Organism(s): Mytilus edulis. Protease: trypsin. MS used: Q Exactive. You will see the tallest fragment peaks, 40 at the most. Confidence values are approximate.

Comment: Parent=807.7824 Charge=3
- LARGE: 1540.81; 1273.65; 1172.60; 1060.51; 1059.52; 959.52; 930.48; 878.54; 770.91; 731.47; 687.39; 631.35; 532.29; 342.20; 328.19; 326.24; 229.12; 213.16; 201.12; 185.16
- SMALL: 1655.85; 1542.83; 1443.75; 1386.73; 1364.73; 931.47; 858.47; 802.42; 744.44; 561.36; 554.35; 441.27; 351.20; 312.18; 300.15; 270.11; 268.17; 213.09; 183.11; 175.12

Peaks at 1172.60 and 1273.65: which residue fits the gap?
The gap amounts to 101.05; the matching residue is threonine (T) at residue mass 101.05.

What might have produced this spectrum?
VLLVEVIDPGITIEQDYLVHR
How sure: firm, 99%

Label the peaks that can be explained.
m/z 175.12: y1
m/z 185.16: a2
m/z 201.12: VE-CO internal
m/z 213.09: DP internal
m/z 213.16: b2
m/z 229.12: VE internal
m/z 268.17: PGI internal
m/z 270.11: DPG internal
m/z 312.18: y2
m/z 326.24: b3
m/z 328.19: VEV internal
m/z 342.20: LVE internal
m/z 441.27: LVEV internal
m/z 554.35: b5
m/z 687.39: y5
m/z 770.91: y13^2
m/z 802.42: y6
m/z 930.48: y7
m/z 1059.52: y8
m/z 1172.60: y9
m/z 1273.65: y10
m/z 1386.73: y11
m/z 1443.75: y12
m/z 1540.81: y13
m/z 1655.85: y14

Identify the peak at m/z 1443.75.
The peak at m/z 1443.75 is y12: the last 12 residues (GITIEQDYLVHR), charge 1+.

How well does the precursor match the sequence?
The theoretical value, m/z 807.7844, yields a relative error of -2.5 ppm.

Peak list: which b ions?
b2, b3 and b5.